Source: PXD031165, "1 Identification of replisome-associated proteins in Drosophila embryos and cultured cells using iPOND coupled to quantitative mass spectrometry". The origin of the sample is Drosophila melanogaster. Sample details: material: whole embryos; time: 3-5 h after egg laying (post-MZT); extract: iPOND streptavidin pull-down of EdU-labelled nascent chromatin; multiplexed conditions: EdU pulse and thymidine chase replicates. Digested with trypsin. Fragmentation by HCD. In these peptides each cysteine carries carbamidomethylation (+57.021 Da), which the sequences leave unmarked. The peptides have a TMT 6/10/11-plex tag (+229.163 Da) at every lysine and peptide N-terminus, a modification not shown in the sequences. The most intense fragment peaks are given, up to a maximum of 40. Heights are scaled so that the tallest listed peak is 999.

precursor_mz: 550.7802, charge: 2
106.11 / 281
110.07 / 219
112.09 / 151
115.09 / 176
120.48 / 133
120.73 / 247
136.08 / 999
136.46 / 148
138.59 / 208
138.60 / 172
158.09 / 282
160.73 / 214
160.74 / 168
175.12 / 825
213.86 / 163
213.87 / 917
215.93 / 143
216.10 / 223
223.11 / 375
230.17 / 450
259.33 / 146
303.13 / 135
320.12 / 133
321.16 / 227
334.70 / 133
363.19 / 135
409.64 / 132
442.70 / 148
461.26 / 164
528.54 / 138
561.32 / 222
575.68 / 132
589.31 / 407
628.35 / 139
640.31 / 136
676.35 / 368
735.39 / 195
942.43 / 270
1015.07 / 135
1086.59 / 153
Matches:
- GSSQSSYR (prob. 95%)
Calculated monoisotopic mass: 1099.5461 Da
Explained intensity: 43%
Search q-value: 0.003
Measured neutral mass: 1099.546 Da
What each peak is: 112.09 = immonium R-NH3, 136.08 = immonium Y, 158.09 = y(1)-NH3, 175.12 = y(1), 230.17 = tag ion, 303.13 = internal-SSQ, 321.16 = y(2)-NH3, 461.26 = b(3), 561.32 = a(4), 589.31 = b(4), 640.31 = y(5), 676.35 = b(5)